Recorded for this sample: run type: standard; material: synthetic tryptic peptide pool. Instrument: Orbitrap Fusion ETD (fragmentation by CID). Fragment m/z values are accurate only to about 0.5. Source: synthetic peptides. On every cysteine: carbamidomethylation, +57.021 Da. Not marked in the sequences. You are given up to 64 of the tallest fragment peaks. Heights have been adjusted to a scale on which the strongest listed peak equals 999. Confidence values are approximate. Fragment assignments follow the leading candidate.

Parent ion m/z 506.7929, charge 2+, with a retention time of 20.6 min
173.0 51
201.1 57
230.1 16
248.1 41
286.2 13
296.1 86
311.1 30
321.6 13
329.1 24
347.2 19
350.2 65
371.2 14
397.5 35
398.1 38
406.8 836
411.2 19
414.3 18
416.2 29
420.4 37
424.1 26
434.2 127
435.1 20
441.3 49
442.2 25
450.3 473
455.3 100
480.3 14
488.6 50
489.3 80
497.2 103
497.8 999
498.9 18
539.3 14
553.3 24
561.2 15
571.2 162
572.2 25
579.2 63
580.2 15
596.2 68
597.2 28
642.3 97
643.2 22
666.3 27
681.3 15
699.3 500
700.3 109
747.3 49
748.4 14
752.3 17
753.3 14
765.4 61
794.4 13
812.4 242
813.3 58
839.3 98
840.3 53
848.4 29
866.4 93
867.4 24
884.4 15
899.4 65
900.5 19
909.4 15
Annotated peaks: 248.1 -> y2 +TK, 347.2 -> y3 +V, 434.2 -> y4 +S, 571.2 -> y5 +H, 642.3 -> y6 +A, 699.3 -> y7 +G, 350.2 -> y7 2+, 812.4 -> y8 +L, 406.8 -> y8 2+, 899.4 -> y9 +S, 450.3 -> y9 2+, 201.1 -> b2 +LS, 442.2 -> b5 +LGA, 579.2 -> b6 +H, 666.3 -> b7 +S, 765.4 -> b8 +V, 866.4 -> b9 +T, 329.1 -> y3-H2O, 416.2 -> y4-H2O, 553.3 -> y5-H2O, 296.1 -> b3-H2O, 424.1 -> b5-H2O, 747.3 -> b8-H2O, 848.4 -> b9-H2O, 173.0 -> a2, 497.8 -> prec-H2O 2+, 435.1 -> y4 13C, 572.2 -> y5 13C, 580.2 -> b6 13C, 643.2 -> y6 13C, 700.3 -> y7 13C, 748.4 -> b8-H2O 13C, 813.3 -> y8 13C, 867.4 -> b9 13C, 900.5 -> y9 13C
Match: LSLGAHSVTK
Probability: 99%
Modified residues: none; Chemical formula: C44H77N13O14; Calculated monoisotopic mass: 1011.5713 Da; Mass error: -0.0 ppm; Intensity explained: 82%; Bond coverage: 9 of 9; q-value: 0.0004